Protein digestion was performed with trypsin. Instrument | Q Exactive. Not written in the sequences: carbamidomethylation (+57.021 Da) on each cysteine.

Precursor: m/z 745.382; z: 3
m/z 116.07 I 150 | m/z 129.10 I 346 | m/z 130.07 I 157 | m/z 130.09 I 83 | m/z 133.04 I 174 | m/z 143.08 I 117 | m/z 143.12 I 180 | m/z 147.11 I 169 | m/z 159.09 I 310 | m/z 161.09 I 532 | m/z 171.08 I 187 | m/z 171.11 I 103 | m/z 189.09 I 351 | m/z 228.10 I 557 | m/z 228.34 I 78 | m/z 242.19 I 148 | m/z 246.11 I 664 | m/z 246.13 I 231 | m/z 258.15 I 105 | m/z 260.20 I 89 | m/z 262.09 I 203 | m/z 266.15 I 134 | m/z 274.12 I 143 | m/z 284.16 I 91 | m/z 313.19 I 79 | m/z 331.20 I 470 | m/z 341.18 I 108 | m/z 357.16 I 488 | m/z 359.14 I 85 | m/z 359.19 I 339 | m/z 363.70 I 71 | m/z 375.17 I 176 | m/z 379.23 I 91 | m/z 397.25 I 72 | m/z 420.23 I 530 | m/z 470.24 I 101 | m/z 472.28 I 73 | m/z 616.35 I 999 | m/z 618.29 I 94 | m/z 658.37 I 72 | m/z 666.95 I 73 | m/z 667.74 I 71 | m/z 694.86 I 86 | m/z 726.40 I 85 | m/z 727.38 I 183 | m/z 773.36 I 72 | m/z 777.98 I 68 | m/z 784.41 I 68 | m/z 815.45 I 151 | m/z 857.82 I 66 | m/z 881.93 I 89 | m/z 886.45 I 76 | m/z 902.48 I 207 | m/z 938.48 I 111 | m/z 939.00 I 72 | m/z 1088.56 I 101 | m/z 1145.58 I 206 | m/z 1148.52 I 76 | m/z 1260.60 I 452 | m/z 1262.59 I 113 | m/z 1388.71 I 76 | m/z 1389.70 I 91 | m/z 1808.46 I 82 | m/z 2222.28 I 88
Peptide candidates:
#1 TSGLITCLKN(+0.98)GWSAQPVCIK [0.99]
Modifications: deamidation on N10; Monoisotopic mass: 2233.1235 Da; Bond coverage: 14 of 19; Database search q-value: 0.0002; Residues whose order the peaks leave open: T1-S2, T6-L8, A14-Q15, P16-V17
Peak assignments:
m/z 116.07 I 150 <unassigned> | m/z 129.10 I 346 <y1-H2O> | m/z 130.07 I 157 <unassigned> | m/z 130.09 I 83 <y1-NH3> | m/z 133.04 I 174 <immonium C(cam)> | m/z 143.08 I 117 <unassigned> | m/z 143.12 I 180 <GL-CO internal> | m/z 147.11 I 169 <y1> | m/z 159.09 I 310 <immonium W> | m/z 161.09 I 532 <a2> | m/z 171.08 I 187 <b2-H2O> | m/z 171.11 I 103 <GL internal> | m/z 189.09 I 351 <b2> | m/z 228.10 I 557 <b3-H2O> | m/z 228.34 I 78 <unassigned> | m/z 242.19 I 148 <y2-H2O> | m/z 246.11 I 664 <b3> | m/z 246.13 I 231 <CL-CO internal> | m/z 258.15 I 105 <SGL internal> | m/z 260.20 I 89 <y2> | m/z 262.09 I 203 <TC internal> | m/z 266.15 I 134 <unassigned> | m/z 274.12 I 143 <CL internal> | m/z 284.16 I 91 <unassigned> | m/z 313.19 I 79 <unassigned> | m/z 331.20 I 470 <a4> | m/z 341.18 I 108 <b4-H2O> | m/z 357.16 I 488 <PVC internal> | m/z 359.14 I 85 <N(+0.98)GW internal> | m/z 359.19 I 339 <b4> | m/z 363.70 I 71 <unassigned> | m/z 375.17 I 176 <ITC internal> | m/z 379.23 I 91 <unassigned> | m/z 397.25 I 72 <unassigned> | m/z 420.23 I 530 <y3> | m/z 470.24 I 101 <PVCI internal> | m/z 472.28 I 73 <b5> | m/z 616.35 I 999 <y5> | m/z 618.29 I 94 <unassigned> | m/z 658.37 I 72 <unassigned> | m/z 666.95 I 73 <unassigned> | m/z 667.74 I 71 <unassigned> | m/z 694.86 I 86 <y12++> | m/z 726.40 I 85 <unassigned> | m/z 727.38 I 183 <y6-NH3> | m/z 773.36 I 72 <unassigned> | m/z 777.98 I 68 <unassigned> | m/z 784.41 I 68 <unassigned> | m/z 815.45 I 151 <y7> | m/z 857.82 I 66 <unassigned> | m/z 881.93 I 89 <y15++> | m/z 886.45 I 76 <unassigned> | m/z 902.48 I 207 <y8> | m/z 938.48 I 111 <y16++> | m/z 939.00 I 72 <unassigned> | m/z 1088.56 I 101 <y9> | m/z 1145.58 I 206 <y10> | m/z 1148.52 I 76 <unassigned> | m/z 1260.60 I 452 <y11> | m/z 1262.59 I 113 <unassigned> | m/z 1388.71 I 76 <y12> | m/z 1389.70 I 91 <y12 M+1> | m/z 1808.46 I 82 <unassigned> | m/z 2222.28 I 88 <unassigned>